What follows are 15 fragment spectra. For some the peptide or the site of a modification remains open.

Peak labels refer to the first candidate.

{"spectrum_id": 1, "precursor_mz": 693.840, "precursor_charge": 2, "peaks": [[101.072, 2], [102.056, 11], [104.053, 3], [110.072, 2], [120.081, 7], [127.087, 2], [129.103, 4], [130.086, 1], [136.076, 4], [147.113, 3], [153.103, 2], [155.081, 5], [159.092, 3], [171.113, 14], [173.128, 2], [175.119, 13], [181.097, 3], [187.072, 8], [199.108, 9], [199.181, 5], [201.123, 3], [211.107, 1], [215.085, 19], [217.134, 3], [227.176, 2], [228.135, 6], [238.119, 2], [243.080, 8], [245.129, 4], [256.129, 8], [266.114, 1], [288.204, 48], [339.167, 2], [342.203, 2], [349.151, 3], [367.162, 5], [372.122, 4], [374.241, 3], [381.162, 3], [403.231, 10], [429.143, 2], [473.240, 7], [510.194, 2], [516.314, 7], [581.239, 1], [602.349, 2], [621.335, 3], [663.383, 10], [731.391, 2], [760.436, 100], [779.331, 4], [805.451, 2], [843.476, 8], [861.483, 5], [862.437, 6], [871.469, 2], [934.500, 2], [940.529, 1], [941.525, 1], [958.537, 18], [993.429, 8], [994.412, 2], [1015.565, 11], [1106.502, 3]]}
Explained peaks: 760.436 y(6), 288.204 y(2), 215.085 a(2), 958.537 y(8), 171.113 int PT-CO, 175.119 y(1), 1015.565 y(9), 102.056 immonium E, 663.383 y(5), 403.231 y(3), 199.108 int PT, 843.476 y(7)-H2O, 243.080 b(2), 256.129 int GPT, 187.072 int EG, 516.314 y(4), 120.081 immonium F, 473.240 int PFID, 861.483 y(7), 155.081 int GP, 245.129 int PF, 372.122 b(3), 181.097 int PT-H2O, 217.134 int PF-CO, 429.143 b(4), 127.087 int GP-CO, 238.119 int GPT-H2O, 342.203 int IDI, 941.525 y(8)-H2O M+1, 940.529 y(8)-H2O
Assignment: C[Pyro-carbamidomethyl]VEGPTPFIDIR, 75%

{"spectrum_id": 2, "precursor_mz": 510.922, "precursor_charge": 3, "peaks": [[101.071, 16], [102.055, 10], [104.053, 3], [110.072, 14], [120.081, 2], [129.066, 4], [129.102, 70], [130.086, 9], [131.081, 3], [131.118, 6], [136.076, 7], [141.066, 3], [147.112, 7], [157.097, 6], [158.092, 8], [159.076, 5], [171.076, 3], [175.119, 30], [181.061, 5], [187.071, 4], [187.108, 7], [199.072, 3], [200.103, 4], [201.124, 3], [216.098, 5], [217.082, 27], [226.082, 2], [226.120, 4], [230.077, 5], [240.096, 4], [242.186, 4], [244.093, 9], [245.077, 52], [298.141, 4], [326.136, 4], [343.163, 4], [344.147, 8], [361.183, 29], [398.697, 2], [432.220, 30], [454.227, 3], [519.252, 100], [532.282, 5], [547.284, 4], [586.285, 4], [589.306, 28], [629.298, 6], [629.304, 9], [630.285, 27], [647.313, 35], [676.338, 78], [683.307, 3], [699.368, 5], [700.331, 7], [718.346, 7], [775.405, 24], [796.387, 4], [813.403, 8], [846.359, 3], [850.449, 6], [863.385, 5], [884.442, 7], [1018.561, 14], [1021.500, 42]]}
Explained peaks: 519.252 y(5), 647.313 y(6), 175.119 y(1), 432.220 y(4), 361.183 y(3), 630.285 y(6)-NH3, 101.071 immonium Q, 102.055 immonium E, 813.403 b(7), 344.147 int N[Deamidated]EV, 158.092 y(1)-NH3, 884.442 b(8), 700.331 y(7)-H2O, 718.346 y(7), 629.298 y(6)-H2O, 216.098 int SAG, 699.368 b(6), 343.163 int EVN, 796.387 b(7)-NH3, 242.186 b(2), 326.136 int N[Deamidated]EV-H2O, 398.697 b(7)-NH3 2+
Assignment: IKN[Deamidated]EVNNAQSAGER, 55%; else IKNEVN[Deamidated]NAQSAGER, 40%
The site of the modification is ambiguous.

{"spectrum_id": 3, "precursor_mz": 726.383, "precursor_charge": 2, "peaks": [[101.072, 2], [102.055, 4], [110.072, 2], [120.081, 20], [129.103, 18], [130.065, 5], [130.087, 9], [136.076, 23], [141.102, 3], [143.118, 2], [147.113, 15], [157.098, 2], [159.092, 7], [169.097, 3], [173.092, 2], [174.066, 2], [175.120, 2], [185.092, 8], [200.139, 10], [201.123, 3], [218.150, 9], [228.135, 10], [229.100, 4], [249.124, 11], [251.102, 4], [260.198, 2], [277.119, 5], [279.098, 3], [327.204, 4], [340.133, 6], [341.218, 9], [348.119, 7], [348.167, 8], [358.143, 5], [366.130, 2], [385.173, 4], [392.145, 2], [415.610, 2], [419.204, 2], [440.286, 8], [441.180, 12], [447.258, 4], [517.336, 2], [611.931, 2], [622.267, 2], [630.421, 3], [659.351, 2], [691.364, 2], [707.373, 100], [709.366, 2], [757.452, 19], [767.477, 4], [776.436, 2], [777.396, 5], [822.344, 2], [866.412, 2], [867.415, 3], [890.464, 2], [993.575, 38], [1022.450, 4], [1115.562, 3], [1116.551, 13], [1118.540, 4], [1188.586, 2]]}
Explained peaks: 993.575 y(9), 129.103 y(1)-H2O, 147.113 y(1), 441.180 b(4)-H2O, 200.139 y(2)-H2O, 130.087 y(1)-NH3, 218.150 y(2), 340.133 b(3)-H2O, 358.143 b(3), 767.477 y(7), 102.055 immonium E, 229.100 a(2), 201.123 y(2)-NH3, 630.421 y(6), 110.072 immonium H, 517.336 y(5), 822.344 b(7)
Assignment: C[Pyro-carbamidomethyl]ITTPEHLSIVAK, 70%

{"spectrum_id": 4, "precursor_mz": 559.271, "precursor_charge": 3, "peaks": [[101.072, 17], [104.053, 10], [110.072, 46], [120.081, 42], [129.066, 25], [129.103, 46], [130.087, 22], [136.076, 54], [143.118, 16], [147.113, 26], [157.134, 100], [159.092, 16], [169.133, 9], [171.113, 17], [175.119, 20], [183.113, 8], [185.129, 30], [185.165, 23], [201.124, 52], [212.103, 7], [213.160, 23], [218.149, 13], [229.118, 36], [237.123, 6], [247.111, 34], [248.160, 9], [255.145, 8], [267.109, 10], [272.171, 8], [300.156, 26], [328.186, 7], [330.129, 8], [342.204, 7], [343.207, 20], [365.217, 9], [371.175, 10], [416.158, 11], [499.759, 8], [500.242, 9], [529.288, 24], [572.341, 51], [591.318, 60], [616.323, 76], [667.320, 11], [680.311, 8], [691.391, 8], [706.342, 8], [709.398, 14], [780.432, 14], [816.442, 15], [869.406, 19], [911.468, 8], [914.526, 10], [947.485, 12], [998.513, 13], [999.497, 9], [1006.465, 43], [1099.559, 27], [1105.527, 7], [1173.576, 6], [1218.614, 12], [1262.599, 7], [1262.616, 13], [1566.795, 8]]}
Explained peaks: 591.318 y(5), 136.076 immonium Y, 201.124 y(2)-NH3, 129.103 y(1)-H2O, 110.072 immonium H, 1006.465 y(8), 147.113 y(1), 129.066 b(2), 130.087 y(1)-NH3, 869.406 y(7), 101.072 a(2), 218.149 y(2), 1218.614 y(10), 416.158 int HYD, 104.053 immonium M, 330.129 int DDV, 706.342 y(6), 1105.527 y(9), 328.186 int DVL
Assignment: AGDDVLVHYDPM[Dioxidation]IAK, 85%

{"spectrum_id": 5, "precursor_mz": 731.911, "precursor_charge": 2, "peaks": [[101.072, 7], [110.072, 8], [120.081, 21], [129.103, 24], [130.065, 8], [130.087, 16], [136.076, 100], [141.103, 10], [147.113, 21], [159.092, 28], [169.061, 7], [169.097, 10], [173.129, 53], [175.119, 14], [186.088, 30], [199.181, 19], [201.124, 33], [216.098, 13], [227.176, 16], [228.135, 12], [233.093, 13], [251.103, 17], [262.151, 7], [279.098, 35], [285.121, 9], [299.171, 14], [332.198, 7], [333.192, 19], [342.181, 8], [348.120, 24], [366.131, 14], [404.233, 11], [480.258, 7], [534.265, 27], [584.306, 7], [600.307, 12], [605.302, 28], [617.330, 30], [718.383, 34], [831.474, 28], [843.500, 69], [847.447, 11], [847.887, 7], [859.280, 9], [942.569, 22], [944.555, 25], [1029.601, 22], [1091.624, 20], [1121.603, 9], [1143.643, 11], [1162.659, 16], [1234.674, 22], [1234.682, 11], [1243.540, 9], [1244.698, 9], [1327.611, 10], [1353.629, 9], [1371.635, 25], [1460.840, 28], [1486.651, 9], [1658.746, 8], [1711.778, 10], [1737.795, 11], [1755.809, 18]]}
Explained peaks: 718.383 y(8), 186.088 b(2), 831.474 y(9), 605.302 y(7), 534.265 y(6), 944.555 y(10), 120.081 immonium F, 1091.624 y(11), 333.192 y(3), 1162.659 y(12), 175.119 y(1), 299.171 b(3), 101.072 immonium Q, 332.198 int IAF, 169.061 b(2)-NH3
Assignment: GQIAFLILAGGSGTR selected as M+2, 90%

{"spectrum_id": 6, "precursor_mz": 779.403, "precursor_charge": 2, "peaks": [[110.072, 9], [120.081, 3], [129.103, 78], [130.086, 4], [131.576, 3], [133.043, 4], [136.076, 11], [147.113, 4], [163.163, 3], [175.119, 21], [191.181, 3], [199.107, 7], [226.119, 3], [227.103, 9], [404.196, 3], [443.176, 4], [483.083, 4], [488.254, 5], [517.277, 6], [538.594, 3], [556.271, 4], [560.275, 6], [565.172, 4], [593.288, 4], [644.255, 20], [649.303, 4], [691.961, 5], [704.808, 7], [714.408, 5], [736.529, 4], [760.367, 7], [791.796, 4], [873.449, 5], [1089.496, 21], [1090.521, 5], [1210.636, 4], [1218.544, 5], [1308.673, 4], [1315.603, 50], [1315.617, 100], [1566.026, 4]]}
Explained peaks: 1315.617 y(11), 175.119 y(1), 1089.496 y(9), 760.367 y(6), 517.277 y(4), 1218.544 y(10), 873.449 y(7), 649.303 y(11)-H2O 2+, 443.176 int PESE
Assignment: KLPESEIQDQVDR selected as M+1, 99%

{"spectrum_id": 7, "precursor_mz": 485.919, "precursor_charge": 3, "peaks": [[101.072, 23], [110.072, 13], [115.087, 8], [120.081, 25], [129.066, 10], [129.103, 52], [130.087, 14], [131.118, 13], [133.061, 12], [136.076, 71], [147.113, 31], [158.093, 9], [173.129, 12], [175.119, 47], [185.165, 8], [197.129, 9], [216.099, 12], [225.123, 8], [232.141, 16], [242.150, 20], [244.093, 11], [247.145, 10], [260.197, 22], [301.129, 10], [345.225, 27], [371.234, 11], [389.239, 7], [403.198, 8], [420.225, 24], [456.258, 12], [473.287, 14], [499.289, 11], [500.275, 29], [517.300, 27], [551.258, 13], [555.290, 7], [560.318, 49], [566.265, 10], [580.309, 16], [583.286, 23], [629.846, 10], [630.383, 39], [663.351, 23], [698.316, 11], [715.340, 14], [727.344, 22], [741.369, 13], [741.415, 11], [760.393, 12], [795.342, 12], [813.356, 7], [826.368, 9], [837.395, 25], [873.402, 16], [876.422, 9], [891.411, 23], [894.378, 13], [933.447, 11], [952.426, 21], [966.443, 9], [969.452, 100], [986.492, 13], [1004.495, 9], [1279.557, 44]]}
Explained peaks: 136.076 immonium Y, 129.103 y(1)-H2O, 630.383 y(5), 147.113 y(1), 500.275 y(4)-NH3, 517.300 y(4), 420.225 b(3), 583.286 b(4), 101.072 immonium Q, 260.197 y(2), 130.087 y(1)-NH3, 741.415 y(6)-NH3, 698.316 b(5), 499.289 y(4)-H2O, 566.265 b(4)-NH3, 826.368 b(6), 403.198 b(3)-NH3, 389.239 y(3), 555.290 a(4)
Assignment: KQYYN[Deamidated]QIQELK, 95%

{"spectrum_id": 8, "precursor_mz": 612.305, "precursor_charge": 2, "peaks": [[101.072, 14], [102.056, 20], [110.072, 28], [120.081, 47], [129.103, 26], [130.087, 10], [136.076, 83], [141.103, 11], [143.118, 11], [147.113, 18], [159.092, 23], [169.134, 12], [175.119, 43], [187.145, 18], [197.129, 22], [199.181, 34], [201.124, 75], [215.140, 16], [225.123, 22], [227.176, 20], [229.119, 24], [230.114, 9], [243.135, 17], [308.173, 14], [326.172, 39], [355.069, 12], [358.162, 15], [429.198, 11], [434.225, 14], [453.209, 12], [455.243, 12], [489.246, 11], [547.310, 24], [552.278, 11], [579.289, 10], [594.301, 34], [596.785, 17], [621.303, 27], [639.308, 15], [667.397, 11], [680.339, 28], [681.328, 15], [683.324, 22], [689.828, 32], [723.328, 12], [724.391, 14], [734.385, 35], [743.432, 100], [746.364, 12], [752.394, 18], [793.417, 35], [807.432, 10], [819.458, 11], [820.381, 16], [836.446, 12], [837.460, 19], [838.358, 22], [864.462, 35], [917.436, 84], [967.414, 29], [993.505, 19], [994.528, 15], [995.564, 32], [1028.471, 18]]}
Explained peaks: 201.124 a(2), 120.081 immonium F, 175.119 y(1), 793.417 y(6), 864.462 y(7), 680.339 y(5), 229.119 b(2), 102.056 immonium E, 993.505 y(8), 358.162 b(3), 101.072 immonium Q, 429.198 b(4), 579.289 y(4)
Assignment: DIEALTQEFR selected as M+2, 90%

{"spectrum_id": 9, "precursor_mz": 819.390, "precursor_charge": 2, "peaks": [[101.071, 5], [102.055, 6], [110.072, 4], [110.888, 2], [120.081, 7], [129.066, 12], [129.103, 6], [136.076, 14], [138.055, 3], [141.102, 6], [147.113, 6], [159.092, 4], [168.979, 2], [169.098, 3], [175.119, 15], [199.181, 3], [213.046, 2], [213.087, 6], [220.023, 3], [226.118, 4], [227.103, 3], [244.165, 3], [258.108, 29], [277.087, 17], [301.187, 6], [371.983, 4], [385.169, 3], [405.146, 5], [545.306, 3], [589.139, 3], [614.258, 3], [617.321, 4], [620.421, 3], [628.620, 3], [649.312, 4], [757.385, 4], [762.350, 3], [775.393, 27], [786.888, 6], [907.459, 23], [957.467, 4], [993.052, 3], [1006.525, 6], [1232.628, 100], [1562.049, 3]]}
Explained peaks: 1232.628 y(11), 258.108 b(3), 907.459 y(8), 277.087 int EM[Oxidation], 175.119 y(1), 129.066 b(2), 120.081 immonium F, 1006.525 y(9), 102.055 immonium E, 786.888 prec-CH4SO 2+, 405.146 b(4), 101.071 a(2), 227.103 int PE, 545.306 y(5)
Assignment: GAEM[Oxidation]PEVTNFGEALR selected as M+1, 99%

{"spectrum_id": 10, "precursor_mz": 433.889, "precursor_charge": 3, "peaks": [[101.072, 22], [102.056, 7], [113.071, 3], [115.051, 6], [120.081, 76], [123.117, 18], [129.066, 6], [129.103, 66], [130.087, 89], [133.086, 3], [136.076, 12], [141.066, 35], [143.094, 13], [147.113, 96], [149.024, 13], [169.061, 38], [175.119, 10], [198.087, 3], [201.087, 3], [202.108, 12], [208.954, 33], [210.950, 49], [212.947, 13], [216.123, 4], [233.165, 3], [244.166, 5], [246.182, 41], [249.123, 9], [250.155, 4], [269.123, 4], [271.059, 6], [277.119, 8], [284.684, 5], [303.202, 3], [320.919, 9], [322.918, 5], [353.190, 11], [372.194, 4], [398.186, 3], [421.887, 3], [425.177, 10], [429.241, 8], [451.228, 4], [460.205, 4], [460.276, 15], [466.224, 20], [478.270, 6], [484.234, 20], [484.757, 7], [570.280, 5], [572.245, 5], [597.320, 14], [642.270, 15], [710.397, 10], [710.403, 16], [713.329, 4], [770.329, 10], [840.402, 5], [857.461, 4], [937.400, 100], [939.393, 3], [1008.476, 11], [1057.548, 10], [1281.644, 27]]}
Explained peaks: 937.400 b(9)-H2O, 147.113 y(1), 130.087 y(1)-NH3, 120.081 immonium F, 129.103 y(1)-H2O, 246.182 y(2), 169.061 b(2)-NH3, 101.072 a(1), 466.224 y(4)-H2O, 484.234 y(4), 710.403 y(6), 597.320 y(5), 353.190 y(9) 3+, 425.177 b(5)-H2O, 1057.548 y(9), 249.123 int EF-CO, 429.241 y(7) 2+, 277.119 int EF, 484.757 y(8)-H2O 2+, 102.056 immonium E, 129.066 int GA, 115.051 int GG, 572.245 b(6)-H2O, 372.194 y(10) 3+, 857.461 y(7), 201.087 int AE
Assignment: QGGAEFLLDVVK with an aluminium ion in place of three protons (+23.958 Da) (unlocalised), 90%

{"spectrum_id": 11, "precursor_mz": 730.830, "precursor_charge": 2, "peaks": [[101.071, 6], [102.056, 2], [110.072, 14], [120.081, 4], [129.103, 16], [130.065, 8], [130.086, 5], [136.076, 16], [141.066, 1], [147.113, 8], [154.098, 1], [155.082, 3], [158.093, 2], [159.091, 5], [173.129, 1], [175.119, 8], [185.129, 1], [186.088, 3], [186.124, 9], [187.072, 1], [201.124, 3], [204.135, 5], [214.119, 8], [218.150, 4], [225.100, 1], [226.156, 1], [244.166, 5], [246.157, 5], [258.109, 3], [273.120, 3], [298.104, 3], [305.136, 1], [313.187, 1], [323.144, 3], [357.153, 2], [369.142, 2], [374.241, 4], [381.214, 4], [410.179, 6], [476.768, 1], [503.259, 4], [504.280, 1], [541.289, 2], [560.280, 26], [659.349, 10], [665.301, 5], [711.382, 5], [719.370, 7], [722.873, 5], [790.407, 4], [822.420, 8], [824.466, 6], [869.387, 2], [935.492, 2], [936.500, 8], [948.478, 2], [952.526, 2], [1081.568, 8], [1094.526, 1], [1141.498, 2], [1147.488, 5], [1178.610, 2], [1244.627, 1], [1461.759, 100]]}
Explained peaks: nothing assigned
Assignment: unassigned

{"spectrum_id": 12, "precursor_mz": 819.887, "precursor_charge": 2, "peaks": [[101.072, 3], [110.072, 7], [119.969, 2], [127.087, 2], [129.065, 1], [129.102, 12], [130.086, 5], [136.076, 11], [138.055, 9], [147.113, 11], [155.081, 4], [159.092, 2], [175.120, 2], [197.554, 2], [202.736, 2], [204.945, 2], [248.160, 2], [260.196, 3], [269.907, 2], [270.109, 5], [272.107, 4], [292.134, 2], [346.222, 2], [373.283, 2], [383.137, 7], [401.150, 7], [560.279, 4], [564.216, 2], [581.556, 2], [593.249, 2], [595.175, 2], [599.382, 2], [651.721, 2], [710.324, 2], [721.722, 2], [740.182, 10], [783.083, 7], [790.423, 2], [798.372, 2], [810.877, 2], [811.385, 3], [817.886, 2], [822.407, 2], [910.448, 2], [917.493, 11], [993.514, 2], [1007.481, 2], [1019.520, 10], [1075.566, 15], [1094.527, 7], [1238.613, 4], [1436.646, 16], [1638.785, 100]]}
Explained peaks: 1075.566 y(11), 129.102 y(1)-H2O, 917.493 y(9), 136.076 immonium Y, 147.113 y(1), 383.137 b(3)-H2O, 401.150 b(3), 130.086 y(1)-NH3, 272.107 b(2), 1238.613 y(12), 811.385 prec-NH3 2+, 260.196 y(2), 810.877 prec-H2O 2+, 599.382 y(5), 373.283 y(3), 564.216 b(4)
Assignment: C[Pyro-carbamidomethyl]KEYGTGSSSPELLK, 75%

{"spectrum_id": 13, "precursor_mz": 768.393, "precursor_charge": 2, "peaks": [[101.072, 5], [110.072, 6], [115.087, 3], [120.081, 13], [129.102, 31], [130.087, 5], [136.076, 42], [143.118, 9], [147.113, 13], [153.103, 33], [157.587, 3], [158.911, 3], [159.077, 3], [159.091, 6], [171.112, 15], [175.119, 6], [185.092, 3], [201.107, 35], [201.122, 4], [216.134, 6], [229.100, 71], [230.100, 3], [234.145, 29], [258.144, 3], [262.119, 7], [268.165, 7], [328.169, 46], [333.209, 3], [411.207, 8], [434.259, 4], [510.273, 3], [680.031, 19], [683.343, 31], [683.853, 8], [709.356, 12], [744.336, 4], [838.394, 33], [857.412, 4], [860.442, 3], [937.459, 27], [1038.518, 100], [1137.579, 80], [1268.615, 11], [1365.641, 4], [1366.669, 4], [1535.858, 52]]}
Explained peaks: 1038.518 y(9), 1137.579 y(10), 229.100 int PM, 328.169 int PMV, 201.107 int PM-CO, 153.103 b(2)-H2O, 838.394 y(7), 683.343 y(12) 2+, 129.102 y(1)-H2O, 234.145 y(2), 937.459 y(8), 171.112 b(2), 147.113 y(1), 709.356 y(6), 1268.615 y(11), 143.118 a(2), 268.165 b(3), 216.134 y(2)-H2O, 130.087 y(1)-NH3, 201.122 int VT, 434.259 y(4), 333.209 y(3)
Assignment: VAPMVTVEC[Propionamide]TTVSK, 75%

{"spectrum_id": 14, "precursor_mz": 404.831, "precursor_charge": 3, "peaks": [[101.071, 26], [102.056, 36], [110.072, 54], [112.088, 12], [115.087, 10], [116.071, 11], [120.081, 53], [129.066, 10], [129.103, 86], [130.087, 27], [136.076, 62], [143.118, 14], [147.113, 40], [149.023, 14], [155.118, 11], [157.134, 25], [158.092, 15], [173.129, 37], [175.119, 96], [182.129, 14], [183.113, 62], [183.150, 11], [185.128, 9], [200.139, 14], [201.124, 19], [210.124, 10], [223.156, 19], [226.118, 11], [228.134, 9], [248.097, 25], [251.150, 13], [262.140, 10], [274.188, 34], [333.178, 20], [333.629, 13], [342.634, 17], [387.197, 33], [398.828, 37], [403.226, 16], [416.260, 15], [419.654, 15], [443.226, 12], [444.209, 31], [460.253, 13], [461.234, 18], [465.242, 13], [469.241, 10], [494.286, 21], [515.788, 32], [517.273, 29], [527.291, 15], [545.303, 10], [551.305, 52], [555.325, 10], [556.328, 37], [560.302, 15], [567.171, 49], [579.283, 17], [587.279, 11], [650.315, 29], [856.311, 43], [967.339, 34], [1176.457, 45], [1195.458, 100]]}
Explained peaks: 175.119 y(1), 567.171 b(5), 856.311 y(8), 398.828 prec-H2O 3+, 102.056 immonium E, 274.188 y(2), 967.339 y(9)-H2O, 517.273 y(5), 101.071 a(1), 403.226 y(3), 158.092 y(1)-NH3, 419.654 y(8)-H2O 2+, 200.139 a(2), 460.253 y(4), 443.226 y(4)-NH3, 112.088 immonium R-NH3, 210.124 b(2)-H2O, 228.134 b(2)
Assignment: QVEGDEGGEVR, carrying a calcium ion in place of two protons (+37.947 Da) at an undetermined site, 90%

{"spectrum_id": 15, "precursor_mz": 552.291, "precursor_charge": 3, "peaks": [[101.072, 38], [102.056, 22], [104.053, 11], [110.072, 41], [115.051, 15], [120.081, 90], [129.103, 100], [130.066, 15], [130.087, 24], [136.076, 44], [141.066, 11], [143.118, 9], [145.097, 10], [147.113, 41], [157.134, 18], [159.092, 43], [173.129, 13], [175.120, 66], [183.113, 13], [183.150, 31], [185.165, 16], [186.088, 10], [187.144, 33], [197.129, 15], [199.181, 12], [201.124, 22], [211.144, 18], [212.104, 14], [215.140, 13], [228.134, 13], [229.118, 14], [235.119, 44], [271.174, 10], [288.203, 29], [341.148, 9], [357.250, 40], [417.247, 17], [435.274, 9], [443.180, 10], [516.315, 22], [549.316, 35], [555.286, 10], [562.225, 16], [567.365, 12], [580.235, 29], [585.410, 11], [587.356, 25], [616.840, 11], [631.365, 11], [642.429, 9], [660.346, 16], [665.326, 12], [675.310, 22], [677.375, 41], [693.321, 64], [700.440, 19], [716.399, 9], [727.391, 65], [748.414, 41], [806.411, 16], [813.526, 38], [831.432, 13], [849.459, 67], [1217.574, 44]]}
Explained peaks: 175.120 y(1), 727.391 b(6), 159.092 immonium W, 288.203 y(2), 587.356 y(5), 516.315 y(4), 102.056 immonium E, 417.247 y(3), 831.432 y(7), 271.174 y(2)-NH3, 716.399 y(6)
Assignment: GRVWLDPN[Deamidated]EAVEIR, 90%

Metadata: Origin (species): Trypanosoma brucei. The proteins had been digested by trypsin. Mass spectrometer: Q Exactive. Fragment m/z values are singly charged equivalents where a charge could be assigned, and as recorded otherwise.